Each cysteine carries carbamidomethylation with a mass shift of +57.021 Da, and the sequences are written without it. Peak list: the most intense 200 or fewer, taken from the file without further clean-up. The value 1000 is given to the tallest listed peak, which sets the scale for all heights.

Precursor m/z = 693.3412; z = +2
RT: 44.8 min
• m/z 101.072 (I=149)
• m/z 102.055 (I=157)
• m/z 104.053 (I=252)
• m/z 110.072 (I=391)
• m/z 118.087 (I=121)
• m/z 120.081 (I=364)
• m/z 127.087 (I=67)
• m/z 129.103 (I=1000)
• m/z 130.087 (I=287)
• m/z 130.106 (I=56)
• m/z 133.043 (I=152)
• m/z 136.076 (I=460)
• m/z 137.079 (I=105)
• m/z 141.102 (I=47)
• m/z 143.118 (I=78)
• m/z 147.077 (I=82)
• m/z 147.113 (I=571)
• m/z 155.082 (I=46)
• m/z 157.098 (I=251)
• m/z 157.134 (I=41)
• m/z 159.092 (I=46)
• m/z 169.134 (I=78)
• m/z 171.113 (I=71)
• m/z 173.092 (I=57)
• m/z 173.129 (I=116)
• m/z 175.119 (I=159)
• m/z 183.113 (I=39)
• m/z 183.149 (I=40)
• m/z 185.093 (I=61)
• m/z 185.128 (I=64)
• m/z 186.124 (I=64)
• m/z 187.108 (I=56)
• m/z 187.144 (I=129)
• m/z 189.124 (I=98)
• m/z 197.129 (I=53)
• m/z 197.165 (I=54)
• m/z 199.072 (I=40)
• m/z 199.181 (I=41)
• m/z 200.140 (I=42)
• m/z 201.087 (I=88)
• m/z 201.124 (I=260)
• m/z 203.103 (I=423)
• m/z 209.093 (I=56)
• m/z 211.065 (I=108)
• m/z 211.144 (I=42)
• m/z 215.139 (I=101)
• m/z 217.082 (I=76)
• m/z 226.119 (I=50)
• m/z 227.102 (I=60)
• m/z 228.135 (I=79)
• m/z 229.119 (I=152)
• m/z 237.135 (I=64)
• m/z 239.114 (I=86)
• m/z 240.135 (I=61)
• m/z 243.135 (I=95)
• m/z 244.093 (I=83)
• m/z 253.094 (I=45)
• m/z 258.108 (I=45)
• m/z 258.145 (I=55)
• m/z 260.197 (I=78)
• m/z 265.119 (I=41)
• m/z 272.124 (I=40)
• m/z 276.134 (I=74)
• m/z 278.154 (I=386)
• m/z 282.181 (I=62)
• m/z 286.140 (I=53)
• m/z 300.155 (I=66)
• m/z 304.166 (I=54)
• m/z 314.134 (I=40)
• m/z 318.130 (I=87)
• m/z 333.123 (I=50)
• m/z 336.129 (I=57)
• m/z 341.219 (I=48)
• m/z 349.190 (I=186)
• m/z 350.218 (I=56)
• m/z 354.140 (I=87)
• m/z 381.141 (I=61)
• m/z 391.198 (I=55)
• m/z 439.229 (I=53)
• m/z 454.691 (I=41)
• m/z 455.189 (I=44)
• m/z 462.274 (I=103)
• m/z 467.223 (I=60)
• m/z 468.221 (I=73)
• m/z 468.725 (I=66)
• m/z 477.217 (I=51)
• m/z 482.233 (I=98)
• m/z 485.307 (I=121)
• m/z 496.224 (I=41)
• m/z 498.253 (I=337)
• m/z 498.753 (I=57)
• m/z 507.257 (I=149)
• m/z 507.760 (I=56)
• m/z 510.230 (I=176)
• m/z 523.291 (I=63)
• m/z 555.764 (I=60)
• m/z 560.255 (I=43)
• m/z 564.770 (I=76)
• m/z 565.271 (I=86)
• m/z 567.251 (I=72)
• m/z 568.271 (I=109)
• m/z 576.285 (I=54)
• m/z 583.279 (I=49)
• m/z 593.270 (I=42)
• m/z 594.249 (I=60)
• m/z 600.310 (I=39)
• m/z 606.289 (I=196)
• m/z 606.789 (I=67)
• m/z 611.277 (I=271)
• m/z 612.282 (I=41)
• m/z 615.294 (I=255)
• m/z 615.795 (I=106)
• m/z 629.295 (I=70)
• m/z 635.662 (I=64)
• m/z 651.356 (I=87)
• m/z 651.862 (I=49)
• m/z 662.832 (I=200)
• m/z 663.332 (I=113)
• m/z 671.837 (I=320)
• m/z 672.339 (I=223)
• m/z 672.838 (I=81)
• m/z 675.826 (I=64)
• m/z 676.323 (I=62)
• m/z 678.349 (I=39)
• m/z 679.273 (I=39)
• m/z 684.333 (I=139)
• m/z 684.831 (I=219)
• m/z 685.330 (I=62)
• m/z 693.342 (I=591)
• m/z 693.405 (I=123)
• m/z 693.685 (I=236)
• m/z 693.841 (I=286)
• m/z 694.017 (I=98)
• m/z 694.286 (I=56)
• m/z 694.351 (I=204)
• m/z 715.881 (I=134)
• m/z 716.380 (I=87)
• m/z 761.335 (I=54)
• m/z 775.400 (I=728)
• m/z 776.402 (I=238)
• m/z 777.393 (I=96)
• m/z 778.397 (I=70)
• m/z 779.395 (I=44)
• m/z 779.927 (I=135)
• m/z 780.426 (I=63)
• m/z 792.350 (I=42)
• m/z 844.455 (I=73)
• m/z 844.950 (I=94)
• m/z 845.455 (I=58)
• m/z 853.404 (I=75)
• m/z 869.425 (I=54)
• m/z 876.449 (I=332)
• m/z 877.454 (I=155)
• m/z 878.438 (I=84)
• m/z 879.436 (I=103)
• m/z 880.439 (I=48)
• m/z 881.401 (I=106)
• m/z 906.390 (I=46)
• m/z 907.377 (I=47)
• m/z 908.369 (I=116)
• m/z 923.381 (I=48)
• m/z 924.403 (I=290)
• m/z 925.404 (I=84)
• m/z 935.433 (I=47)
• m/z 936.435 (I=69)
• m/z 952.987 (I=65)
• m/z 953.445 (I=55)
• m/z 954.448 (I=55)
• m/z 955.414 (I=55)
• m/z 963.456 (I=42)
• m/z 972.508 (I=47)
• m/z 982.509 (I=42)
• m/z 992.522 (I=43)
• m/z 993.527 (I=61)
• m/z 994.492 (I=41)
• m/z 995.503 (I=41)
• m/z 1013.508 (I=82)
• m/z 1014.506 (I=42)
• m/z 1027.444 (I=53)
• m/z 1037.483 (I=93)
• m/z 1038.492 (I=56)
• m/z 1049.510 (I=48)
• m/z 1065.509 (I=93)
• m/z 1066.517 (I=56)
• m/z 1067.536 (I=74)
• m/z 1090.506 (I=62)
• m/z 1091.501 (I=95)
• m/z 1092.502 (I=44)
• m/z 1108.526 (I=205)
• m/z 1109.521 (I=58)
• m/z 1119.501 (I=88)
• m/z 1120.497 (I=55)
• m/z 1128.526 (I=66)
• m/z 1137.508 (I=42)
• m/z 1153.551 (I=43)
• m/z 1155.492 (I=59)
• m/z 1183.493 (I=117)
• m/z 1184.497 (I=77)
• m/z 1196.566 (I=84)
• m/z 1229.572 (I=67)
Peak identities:
y1	147.113
y2	278.154
y3	349.190
y4	462.274
y6	678.349
y7	775.400
y8	876.449
y9	1013.508
y9^2+	507.257
y10	1128.526
y10^2+	564.770
y11	1229.572
y11^2+	615.294
b1	157.098
b2	258.145
b4	510.230
b5	611.277
b8	924.403
b9	1037.483
b10	1108.526
y1-NH3	130.087
y9-H2O	995.503
y9-H2O^2+	498.253
y10-H2O^2+	555.764
y11-H2O^2+	606.289
b2-H2O	240.135
b5-H2O	593.270
b8-H2O	906.390
b10-H2O	1090.506
a1	129.103
a4	482.233
a5	583.279
parent-H2O^2+	684.333
parent-NH3^2+	684.831
parent^2+	693.342
int. LA-CO	157.134
int. PS	185.093
int. LA	185.128
int. TD-H2O	199.072
int. EL-CO	215.139
int. TD	217.082
int. HT	239.114
int. EL	243.135
int. DH	253.094
int. TPS	286.140
int. PSE	314.134
int. TDH-H2O	336.129
int. TDH	354.140
int. TDHT	455.189
int. PSELAM	629.295
imm E	102.055
imm M	104.053
imm H	110.072
a1 isotope	130.106
y9-H2O^2+ isotope	498.753
y9^2+ isotope	507.760
y10^2+ isotope	565.271
y11-H2O^2+ isotope	606.789
b5 isotope	612.282
y11^2+ isotope	615.795
parent-NH3^2+ isotope	685.330
parent^2+ isotope	693.841
y7 isotope	776.402
y8 isotope	877.454
b8 isotope	925.404
y9 isotope	1014.506
b9 isotope	1038.492
b10 isotope	1109.521
Peptide: (+43.01)-ITDHTPSELAMK [0.90]
PTMs: carbamylation on the N-terminus | Monoisotopic mass: 1384.6657 Da | Precursor error: +1.6 ppm | Share of listed intensity explained: 49% | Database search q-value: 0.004 | Protein: Fructose-bisphosphate aldolase (LOC116288771, A0A6P8H7K2) | Protein positions: 151-162 | Observed mass: 1384.668 Da | Order not fixed by the main ion series: S7-E8

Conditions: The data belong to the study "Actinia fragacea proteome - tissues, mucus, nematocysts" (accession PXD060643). The specimen is from Actinia fragacea. Conditions of this sample: extract: SDT buffer protein extract, trypsin digest. The protease used was trypsin. Instrument = Q Exactive HF; fragmentation = HCD.